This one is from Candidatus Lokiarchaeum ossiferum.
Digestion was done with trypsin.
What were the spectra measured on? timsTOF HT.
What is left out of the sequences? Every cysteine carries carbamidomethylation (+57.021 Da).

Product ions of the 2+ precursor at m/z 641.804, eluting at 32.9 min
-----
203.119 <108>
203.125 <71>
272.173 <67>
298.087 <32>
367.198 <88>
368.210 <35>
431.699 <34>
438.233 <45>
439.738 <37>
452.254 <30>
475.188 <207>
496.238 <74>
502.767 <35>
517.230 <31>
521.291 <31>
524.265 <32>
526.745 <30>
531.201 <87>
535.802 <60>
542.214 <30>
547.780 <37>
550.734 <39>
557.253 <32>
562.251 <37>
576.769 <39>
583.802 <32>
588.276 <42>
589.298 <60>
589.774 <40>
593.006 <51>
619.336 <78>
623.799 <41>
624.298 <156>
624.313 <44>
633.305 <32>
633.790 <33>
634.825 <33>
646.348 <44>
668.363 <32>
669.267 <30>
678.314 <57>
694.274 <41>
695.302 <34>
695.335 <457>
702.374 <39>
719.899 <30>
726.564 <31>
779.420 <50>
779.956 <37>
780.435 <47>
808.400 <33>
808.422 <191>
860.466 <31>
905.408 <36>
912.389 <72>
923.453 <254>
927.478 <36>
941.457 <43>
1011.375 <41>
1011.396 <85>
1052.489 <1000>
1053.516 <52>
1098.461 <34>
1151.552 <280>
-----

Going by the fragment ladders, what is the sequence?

The precursor at m/z 641.804 with charge 2+ has a neutral mass of 1281.593 Da.

Series: y; read from: C-terminus; start: water plus a proton (19.018):
y? 367.198: +348.180 = a gap, not read here
y? 496.238: +129.040 = E
y? 624.298: +128.060 = Q
y? 695.335: +71.037 = A
y? 808.422: +113.087 = L/I
y? 923.453: +115.031 = D
y? 1052.489: +129.036 = E
y? 1151.552: +99.063 = V
Delta mass, final y ion to intact peptide (MH+): 131.05 = M

Series: b; read from: N-terminus; start: a proton (1.007):
b? 475.188: +474.181 = a gap, not read here
b? 588.276: +113.088 = L/I

Putting the steps together: MVEDLAQE[gap 348.180]. This is not a full sequence. L is written for L/I.

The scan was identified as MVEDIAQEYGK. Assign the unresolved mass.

YGK weighs 348.180, for the gap of 348.180.
Total: 1281.591 Da calculated, 1281.593 Da from the precursor.

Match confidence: very high, 99%
Peaks accounted for:
mz,ion
367.198,y3
496.238,y4
624.298,y5
695.335,y6
808.422,y7
923.453,y8
1052.489,y9
526.745,y9^2
1151.552,y10
475.188,b4
588.276,b5
678.314,y6-NH3
203.119,a2